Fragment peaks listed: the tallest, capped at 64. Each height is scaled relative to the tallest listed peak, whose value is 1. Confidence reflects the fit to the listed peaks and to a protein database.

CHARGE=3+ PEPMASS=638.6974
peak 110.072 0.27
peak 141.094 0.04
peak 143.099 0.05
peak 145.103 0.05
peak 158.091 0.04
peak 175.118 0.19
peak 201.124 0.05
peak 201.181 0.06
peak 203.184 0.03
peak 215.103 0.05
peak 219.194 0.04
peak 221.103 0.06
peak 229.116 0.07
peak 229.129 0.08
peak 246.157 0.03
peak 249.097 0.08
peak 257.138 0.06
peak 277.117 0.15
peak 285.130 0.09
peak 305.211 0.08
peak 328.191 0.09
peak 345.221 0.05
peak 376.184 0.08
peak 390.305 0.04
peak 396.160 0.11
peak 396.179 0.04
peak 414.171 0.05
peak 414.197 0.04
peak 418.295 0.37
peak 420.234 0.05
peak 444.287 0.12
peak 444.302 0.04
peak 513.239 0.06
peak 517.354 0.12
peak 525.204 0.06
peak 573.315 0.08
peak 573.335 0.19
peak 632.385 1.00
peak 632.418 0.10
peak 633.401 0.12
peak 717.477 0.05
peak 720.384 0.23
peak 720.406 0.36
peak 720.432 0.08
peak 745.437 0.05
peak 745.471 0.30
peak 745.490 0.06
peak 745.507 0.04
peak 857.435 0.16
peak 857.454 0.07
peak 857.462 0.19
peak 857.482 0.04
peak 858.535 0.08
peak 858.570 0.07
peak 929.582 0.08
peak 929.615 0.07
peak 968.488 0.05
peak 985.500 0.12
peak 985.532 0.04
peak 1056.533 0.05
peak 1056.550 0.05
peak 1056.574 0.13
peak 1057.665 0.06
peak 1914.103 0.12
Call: [iTRAQ8plex]-LVDILAQHFEVVAR
Conf.: 99%
Modifications: an iTRAQ 8-plex tag on the N-terminus | Elemental formula: C81[13C]7H144N23[15N]O23 | Calculated mass: 1913.1041 Da | Mass error: -17.6 ppm | Share of listed intensity explained: 62% | Bond coverage: 12 of 13 | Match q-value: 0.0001 | Source protein: Adenylosuccinate synthetase, chloroplastic (PURA, A0A444ZJY2) | Protein positions: 80-93 | Neutral mass: 1913.070 Da | Stretches of unproven order: V2-D3
Fragment annotation: 110.072 is imm H | 158.091 is y1-NH3 | 175.118 is y1 | 201.124 is internal DI-CO | 215.103 is internal VD | 229.116 is internal DI | 229.129 is y2-NH3 | 246.157 is y2 | 277.117 is internal FE | 305.211 is tag ion | 345.221 is y3 | 376.184 is internal FEV | 390.305 is a1 | 418.295 is b1 | 420.234 is y7-H2O²⁺ | 444.287 is y4 | 573.335 is y5 | 632.385 is b3 | 717.477 is a4 | 720.406 is y6 | 745.471 is b4 | 857.462 is y7 | 858.570 is b5 | 929.582 is b6 | 968.488 is y8-NH3 | 985.532 is y8 | 1056.550 is y9 | 1057.665 is b7 | 1914.103 is p

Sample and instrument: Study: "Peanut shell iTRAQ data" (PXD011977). Sample species: Arachis hypogaea. The proteins had been digested by trypsin. Instrument | TripleTOF 5600.